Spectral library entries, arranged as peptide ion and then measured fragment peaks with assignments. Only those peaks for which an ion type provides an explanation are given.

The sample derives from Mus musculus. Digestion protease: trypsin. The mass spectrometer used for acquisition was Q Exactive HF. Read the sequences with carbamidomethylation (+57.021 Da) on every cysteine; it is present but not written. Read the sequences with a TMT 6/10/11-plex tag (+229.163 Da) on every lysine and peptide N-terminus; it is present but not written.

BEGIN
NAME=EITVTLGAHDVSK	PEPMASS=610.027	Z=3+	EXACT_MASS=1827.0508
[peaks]
* 102.06	3 = immonium E
* 110.07	100 = immonium H
* 181.11	8 = int(AH-CO)
* 187.14	3 = int(IT-CO)
* 201.12	2 = int(TV)
* 209.10	5 = int(AH)
* 215.14	4 = int(IT)
* 230.17	48 = intact tag
* 253.09	22 = int(HD)
* 266.13	3 = int(GAH)
* 324.13	4 = int(AHD)
* 331.22	6 = a1
* 359.21	22 = b1
* 376.28	29 = y1
* 381.15	6 = int(GAHD)
* 407.74	9 = y5^2
* 444.30	4 = a2
* 445.30	2 = y2-H2O
* 463.31	43 = y2
* 472.30	19 = b2
* 545.35	2 = a3
* 555.33	11 = b3-H2O
* 562.38	40 = y3
* 573.35	37 = b3
* 633.85	5 = b10^2
* 644.42	6 = a4
* 654.40	9 = b4-H2O
* 672.41	31 = b4
* 677.40	44 = y4
* 745.47	3 = a5
* 755.45	19 = b5-H2O
* 773.46	33 = b5
* 814.46	8 = y5
* 868.54	6 = b6-H2O
* 886.55	7 = b6
* 942.52	4 = y7
* 943.57	24 = b7
* 1014.61	10 = b8
END
Estimated probability: 99%